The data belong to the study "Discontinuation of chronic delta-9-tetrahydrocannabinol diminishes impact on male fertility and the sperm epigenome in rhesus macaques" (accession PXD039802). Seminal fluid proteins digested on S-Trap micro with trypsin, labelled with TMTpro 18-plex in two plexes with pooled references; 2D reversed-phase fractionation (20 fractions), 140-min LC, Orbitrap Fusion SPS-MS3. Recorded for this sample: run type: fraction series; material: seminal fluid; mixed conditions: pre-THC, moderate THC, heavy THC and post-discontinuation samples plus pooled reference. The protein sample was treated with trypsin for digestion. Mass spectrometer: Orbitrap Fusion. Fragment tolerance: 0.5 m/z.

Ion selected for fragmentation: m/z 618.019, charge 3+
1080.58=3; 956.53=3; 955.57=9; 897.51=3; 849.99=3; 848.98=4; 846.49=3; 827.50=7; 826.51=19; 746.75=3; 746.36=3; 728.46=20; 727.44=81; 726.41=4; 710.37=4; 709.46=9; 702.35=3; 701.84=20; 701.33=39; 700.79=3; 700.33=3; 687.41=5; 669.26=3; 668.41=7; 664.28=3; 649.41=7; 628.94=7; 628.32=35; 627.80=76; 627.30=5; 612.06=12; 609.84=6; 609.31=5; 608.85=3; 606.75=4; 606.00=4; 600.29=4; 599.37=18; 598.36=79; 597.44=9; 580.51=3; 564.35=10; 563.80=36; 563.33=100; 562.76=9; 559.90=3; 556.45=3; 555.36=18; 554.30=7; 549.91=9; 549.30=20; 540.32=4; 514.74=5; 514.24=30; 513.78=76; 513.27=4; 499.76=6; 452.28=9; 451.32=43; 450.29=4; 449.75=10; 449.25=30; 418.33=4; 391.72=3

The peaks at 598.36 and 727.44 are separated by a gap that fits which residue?
The spacing comes out at 129.08. That corresponds to glutamate (E), residue mass 129.04.

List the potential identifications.
#1 (+304.21)-IHLGGDEVEFK(+304.21), probability 0.99

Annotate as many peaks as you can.
y1 451.32; y2 598.36; y3 727.44; y4 826.51; y5 955.57; y9^2+ 649.41; b1 418.33; b2 555.36; b3 668.41; b5^2+ 391.72; b6 897.51; b6^2+ 449.25; b7^2+ 513.78; b8^2+ 563.33; b9^2+ 627.80; b10^2+ 701.33; precursor-18^3+ 612.06; y1 iso1 452.28; b2 iso1 556.45; y2 iso1 599.37; b3 iso1 669.26; y3 iso1 728.46; y4 iso1 827.50; y5 iso1 956.53

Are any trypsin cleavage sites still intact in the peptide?
None present.

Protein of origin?
Beta-hexosaminidase (HEXB, A0A5F7ZGX4), residues 350 to 360; the same sequence is also encoded elsewhere (other genes: 1).

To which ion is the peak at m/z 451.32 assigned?
The ion at m/z 451.32 is y1, corresponding to the last residue (K), charge 1+.

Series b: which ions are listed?
b1, b2, b3, b5, b6, b7, b8, b9 and b10.